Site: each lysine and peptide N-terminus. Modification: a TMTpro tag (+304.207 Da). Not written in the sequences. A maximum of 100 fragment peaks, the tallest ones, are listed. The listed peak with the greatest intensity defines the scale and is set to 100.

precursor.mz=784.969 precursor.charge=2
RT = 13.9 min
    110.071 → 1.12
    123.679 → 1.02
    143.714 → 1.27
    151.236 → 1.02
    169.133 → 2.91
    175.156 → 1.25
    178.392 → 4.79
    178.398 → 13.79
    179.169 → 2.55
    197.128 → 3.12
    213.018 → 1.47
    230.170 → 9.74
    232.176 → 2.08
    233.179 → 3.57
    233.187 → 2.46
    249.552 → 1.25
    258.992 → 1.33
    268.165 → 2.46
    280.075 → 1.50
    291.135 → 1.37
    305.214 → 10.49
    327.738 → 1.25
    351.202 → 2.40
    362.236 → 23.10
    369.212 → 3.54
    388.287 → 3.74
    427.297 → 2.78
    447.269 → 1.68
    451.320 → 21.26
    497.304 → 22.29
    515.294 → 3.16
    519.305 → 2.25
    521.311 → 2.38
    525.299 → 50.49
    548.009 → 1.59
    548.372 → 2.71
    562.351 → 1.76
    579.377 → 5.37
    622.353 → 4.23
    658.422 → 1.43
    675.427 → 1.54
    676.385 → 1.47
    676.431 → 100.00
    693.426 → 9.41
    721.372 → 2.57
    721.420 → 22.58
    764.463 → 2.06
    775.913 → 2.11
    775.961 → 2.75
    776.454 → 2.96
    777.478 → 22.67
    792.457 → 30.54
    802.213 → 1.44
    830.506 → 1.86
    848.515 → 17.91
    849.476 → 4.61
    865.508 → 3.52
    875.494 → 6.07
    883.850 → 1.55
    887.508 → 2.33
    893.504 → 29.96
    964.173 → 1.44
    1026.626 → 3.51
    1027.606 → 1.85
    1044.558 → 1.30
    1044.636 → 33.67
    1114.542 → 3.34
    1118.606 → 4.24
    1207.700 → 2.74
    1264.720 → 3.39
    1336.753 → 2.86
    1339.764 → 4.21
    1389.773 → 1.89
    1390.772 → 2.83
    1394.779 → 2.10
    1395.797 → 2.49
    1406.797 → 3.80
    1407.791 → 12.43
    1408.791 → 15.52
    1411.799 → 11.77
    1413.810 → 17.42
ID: GYPVATPQK
P(correct): 0.99
Not ruled out: n/a
Modified residues: only the fixed ones; Share of listed intensity explained: 71%; Backbone bonds with an ion: 8 of 8; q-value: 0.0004; Species: Saccharomyces cerevisiae; Observed mass: 1567.923 Da; Residues the ladder does not order: none
Ion assignments:
y1	451.320
y2	579.377
y3	676.431
y4	777.478
y5	848.515
y7	1044.636
y8	1207.700
b1	362.236
b2	525.299
b3	622.353
b4	721.420
b5	792.457
b6	893.504
b8	1118.606
y2-NH3	562.351
y3-H2O	658.422
y5-H2O	830.506
y7-H2O	1026.626
y7-NH3	1027.606
b6-H2O	875.494
a2	497.304
a4	693.426
a5	764.463
a6	865.508
parent-H2O++	775.961
parent-NH3++	776.454
internal-PV-CO	169.133
internal-PV	197.128
internal-PVA	268.165
internal-PVAT	369.212
whole tag	305.214

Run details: The sample originates from Saccharomyces cerevisiae. Recorded for this sample: strain: W303; material: cells; genotype: wild type; medium: YEPD (yeast extract, peptone, glucose); method: TMT isobaric labelling. Proteolysis was carried out with trypsin. Fragmentation type: HCD.